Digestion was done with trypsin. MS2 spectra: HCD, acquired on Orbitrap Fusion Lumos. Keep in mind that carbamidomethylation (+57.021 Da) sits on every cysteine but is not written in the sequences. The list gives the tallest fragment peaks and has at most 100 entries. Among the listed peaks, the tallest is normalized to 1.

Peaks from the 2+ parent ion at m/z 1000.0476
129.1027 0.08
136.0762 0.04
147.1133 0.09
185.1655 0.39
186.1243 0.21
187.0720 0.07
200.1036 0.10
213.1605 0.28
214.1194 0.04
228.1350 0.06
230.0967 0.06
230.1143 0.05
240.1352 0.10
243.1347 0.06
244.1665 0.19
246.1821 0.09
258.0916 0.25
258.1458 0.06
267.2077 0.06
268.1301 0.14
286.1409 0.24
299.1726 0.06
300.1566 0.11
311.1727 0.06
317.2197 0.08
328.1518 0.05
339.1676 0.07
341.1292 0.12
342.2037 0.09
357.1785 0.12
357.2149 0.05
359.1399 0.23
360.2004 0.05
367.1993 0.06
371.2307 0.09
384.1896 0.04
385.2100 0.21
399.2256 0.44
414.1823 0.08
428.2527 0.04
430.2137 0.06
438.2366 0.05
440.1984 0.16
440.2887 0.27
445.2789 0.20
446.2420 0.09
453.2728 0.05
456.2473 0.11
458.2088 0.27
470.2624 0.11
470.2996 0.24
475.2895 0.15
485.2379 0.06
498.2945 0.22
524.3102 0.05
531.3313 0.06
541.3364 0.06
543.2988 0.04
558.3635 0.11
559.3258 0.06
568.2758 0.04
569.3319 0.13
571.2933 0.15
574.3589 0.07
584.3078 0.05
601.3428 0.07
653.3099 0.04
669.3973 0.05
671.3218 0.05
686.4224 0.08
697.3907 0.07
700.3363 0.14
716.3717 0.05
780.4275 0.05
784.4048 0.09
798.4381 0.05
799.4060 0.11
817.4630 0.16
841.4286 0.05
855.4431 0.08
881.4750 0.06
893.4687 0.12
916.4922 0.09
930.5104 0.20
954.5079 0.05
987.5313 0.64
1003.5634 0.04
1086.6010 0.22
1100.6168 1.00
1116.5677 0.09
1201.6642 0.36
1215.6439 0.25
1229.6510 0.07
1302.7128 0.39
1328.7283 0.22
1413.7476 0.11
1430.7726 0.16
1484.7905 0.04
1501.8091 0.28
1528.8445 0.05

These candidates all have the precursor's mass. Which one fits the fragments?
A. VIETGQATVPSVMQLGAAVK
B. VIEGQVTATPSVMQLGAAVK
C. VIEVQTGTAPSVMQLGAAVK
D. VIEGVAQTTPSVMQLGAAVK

Choice D, VIEGVAQTTPSVMQLGAAVK. The b and y ions that match come to 11 for A, 15 for B, 13 for C and 20 for D.

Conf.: 99%
Peaks accounted for:
147.1133: y1+
246.1821: y2+
317.2197: y3+
445.2789: y5+
558.3635: y6+
686.4224: y7+
817.4630: y8+
1003.5634: y10+
1100.6168: y11+
1201.6642: y12+
1302.7128: y13+
1430.7726: y14+
1501.8091: y15+
213.1605: b2+
342.2037: b3+
399.2256: b4+
498.2945: b5+
569.3319: b6+
697.3907: b7+
798.4381: b8+
129.1027: y1-H2O+
371.2307: y4-NH3+
428.2527: y5-NH3+
541.3364: y6-NH3+
669.3973: y7-NH3+
1413.7476: y14-NH3+
1484.7905: y15-NH3+
780.4275: b8-H2O+
881.4750: b9-H2O+
185.1655: a2+
470.2996: a5+
187.0720: int EG
200.1036: int AQ
228.1350: int GVA
230.1143: int QT
243.1347: int IE
268.1301: int EGV-H2O
286.1409: int EGV
299.1726: int VAQ
300.1566: int IEG
357.1785: int EGVA
385.2100: int TPSV
430.2137: int MQLG
Probably co-isolated: NVPCTVIEVGPCVVTQVK (2+), giving b2+ 214.1194, b3+ 311.1727, y4+ 475.2895, y5+ 574.3589, b6+ 671.3218, b7+ 784.4048, y8+ 930.5104, y9+ 987.5313, y10+ 1086.6010, y11+ 1215.6439, y12+ 1328.7283, y14+ 1528.8445